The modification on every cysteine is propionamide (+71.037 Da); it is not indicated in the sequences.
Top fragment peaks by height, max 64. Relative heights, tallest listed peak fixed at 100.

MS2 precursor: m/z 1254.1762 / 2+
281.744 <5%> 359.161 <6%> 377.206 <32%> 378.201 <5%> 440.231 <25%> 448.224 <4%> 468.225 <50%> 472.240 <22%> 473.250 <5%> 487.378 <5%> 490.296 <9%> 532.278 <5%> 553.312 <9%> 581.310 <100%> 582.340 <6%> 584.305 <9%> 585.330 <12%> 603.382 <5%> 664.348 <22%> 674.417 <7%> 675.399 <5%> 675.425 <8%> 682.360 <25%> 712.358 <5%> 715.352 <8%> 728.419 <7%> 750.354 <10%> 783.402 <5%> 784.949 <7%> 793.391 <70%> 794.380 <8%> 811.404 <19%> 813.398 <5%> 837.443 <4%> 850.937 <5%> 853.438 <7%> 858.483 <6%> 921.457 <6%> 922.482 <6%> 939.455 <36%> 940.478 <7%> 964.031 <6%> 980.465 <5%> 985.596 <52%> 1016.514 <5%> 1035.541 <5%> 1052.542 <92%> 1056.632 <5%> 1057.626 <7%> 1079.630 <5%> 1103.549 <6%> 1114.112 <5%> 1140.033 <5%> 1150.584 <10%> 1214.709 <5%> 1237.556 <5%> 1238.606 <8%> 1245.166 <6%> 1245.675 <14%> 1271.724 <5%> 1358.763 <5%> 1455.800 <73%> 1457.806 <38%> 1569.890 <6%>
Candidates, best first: {"[Gln->pyro-Glu]-QIGWLTEQLPSGGTAPTLALLTEK": "confident"}
Elemental formula: C114H183N27O36
Theoretical neutral mass: 2506.3319 Da
Error: +2.4 ppm
Cleavages seen: 15 of 23
From protein: Alpha-1-syntrophin (SNTA1, Q13424)
Neutral mass: 2506.338 Da
Assignments: int. TEQ (359.161), y3+ (377.206), a4+ (440.231), b4+ (468.225), int. LTEQ (472.240), y4+ (490.296), b5+ (581.310), y5+ (603.382), b6-H2O+ (664.348), y6+ (674.417), b6+ (682.360), y15++ (728.419), y16++ (784.949), b7-H2O+ (793.391), b7-NH3+ (794.380), b7+ (811.404), b8-H2O+ (921.457), b8+ (939.455), y19++ (964.031), y9+ (985.596), b9-NH3+ (1035.541), b9+ (1052.542), y10+ (1056.632), y12+ (1214.709), precursor-H2O++ (1245.166), precursor-NH3++ (1245.675), y13+ (1271.724), y14+ (1358.763), y15+ (1455.800)

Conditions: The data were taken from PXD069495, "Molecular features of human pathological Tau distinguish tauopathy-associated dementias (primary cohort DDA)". The sample was taken from Homo sapiens. The sample: material: cerebral cortex; clinical group: Alzheimer disease; extract: sarkosyl-insoluble fraction. The peptides result from digestion with trypsin. Instrument for these spectra: timsTOF Pro.